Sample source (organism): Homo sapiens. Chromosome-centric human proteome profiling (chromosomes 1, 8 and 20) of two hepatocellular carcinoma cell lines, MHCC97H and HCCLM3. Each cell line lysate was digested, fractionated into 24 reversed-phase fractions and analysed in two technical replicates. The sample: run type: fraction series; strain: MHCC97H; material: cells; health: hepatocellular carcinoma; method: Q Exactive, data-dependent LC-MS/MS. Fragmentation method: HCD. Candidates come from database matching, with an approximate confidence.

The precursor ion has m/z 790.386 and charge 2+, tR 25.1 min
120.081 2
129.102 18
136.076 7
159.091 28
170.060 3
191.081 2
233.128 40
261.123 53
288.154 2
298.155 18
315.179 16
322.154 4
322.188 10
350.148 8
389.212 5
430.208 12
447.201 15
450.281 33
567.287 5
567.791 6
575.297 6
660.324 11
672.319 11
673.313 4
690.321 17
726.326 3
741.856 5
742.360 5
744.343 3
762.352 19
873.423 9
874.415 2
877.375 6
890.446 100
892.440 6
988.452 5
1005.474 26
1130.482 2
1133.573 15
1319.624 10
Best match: PYWKDPNNDFRK
Confidence in the match: 0.99
Modified residues: none
Elemental formula: C73H102N20O20
Calculated mass: 1578.7579 Da
Bonds covered: 6 of 11
Protein: Thioredoxin domain-containing protein 17 (TXNDC17, Q9BRA2)
Position in protein: 75-86
Protein's organism: Homo sapiens
Precursor neutral mass: 1578.757 Da
Ion assignments:
120.081	imm(F)
129.102	y1-H2O
136.076	imm(Y)
159.091	imm(W)
233.128	a2
261.123	b2
315.179	int. WK
322.154	int. YW-CO
350.148	int. YW
430.208	int. WKD
447.201	b3
450.281	y3
567.287	y9(2+)
567.791	y9(2+) isotope
575.297	b4
660.324	y10(2+)
672.319	b5-H2O
690.321	b5
741.856	y11(2+)
742.360	y11(2+) isotope
744.343	int. PNNDFR
873.423	y7-NH3
890.446	y7
988.452	y8-NH3
1005.474	y8
1130.482	b9
1133.573	y9